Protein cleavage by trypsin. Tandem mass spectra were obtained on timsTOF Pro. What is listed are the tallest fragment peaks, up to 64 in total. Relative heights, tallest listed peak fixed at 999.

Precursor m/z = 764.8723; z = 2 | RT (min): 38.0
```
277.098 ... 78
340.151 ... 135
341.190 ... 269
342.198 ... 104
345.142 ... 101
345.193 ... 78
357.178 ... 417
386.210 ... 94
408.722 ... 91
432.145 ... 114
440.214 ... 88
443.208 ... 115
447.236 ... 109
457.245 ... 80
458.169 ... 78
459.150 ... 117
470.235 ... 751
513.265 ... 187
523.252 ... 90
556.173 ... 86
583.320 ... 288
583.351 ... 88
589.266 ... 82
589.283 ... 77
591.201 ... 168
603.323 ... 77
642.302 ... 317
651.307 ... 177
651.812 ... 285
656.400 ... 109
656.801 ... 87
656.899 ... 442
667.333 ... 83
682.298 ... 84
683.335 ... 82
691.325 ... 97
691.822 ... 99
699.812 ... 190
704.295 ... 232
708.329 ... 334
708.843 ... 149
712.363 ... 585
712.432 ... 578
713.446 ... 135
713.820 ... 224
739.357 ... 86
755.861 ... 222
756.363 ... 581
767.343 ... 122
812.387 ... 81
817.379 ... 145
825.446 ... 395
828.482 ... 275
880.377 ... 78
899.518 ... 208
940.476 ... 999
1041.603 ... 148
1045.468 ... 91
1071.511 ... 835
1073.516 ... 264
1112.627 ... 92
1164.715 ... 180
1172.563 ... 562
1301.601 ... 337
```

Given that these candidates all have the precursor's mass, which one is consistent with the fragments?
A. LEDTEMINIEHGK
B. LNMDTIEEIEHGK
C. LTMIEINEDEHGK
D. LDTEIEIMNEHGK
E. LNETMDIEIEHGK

E fits best. The b and y ion matches total 5 for A, 9 for B, 4 for C, 4 for D and 16 for E.

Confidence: almost certain, 99%
Assignments: 340.151 is b3-NH3 | 341.190 is y3 | 345.142 is NET internal | 357.178 is b3 | 440.214 is b4-H2O | 470.235 is y4 | 583.320 is y5 | 589.266 is b5 | 642.302 is y11-H2O 2+ | 651.307 is y11 2+ | 691.822 is b12 2+ | 699.812 is y12-NH3 2+ | 704.295 is b6 | 708.329 is y12 2+ | 712.363 is y6 | 755.861 is precursor-H2O 2+ | 756.363 is precursor-NH3 2+ | 817.379 is b7 | 825.446 is y7 | 940.476 is y8 | 1071.511 is y9 | 1172.563 is y10 | 1301.601 is y11